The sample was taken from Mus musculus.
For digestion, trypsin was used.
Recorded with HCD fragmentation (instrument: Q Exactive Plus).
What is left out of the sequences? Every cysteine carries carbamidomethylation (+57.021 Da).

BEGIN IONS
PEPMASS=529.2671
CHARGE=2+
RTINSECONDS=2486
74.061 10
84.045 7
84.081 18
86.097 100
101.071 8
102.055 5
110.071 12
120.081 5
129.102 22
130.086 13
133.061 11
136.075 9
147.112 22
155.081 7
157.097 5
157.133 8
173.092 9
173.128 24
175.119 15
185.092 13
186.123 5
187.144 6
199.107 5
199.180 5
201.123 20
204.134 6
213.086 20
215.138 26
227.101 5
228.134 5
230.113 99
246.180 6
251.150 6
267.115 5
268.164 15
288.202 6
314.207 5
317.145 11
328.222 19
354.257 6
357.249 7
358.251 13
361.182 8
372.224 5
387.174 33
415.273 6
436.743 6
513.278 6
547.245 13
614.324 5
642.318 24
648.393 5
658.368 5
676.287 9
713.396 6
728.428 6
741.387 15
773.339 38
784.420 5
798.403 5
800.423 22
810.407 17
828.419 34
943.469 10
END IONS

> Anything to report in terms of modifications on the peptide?
No, there is none to report.

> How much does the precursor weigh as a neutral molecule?
Neutral mass = 2 × (m/z − 1.00728) = 1056.520 Da.

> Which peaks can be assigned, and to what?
{"84.05": "immonium E-H2O", "86.10": "immonium L/I", "102.06": "immonium E", "133.06": "y1", "213.09": "y2-NH3", "230.11": "y2", "317.15": "y3", "513.28": "b4", "614.32": "a5", "642.32": "b5", "713.40": "a6", "741.39": "b6", "800.42": "a7", "810.41": "b7-H2O", "828.42": "b7"}

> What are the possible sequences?
NRLEEVSPN
ID confidence: 0.98
Next best: none close

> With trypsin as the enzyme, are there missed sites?
1, on the C-terminal side of R2.

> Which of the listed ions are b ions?
b4, b5, b6 and b7.

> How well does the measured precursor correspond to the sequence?
The theoretical m/z is 529.2673, which gives an error of -0.3 ppm.

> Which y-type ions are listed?
y1, y2 and y3.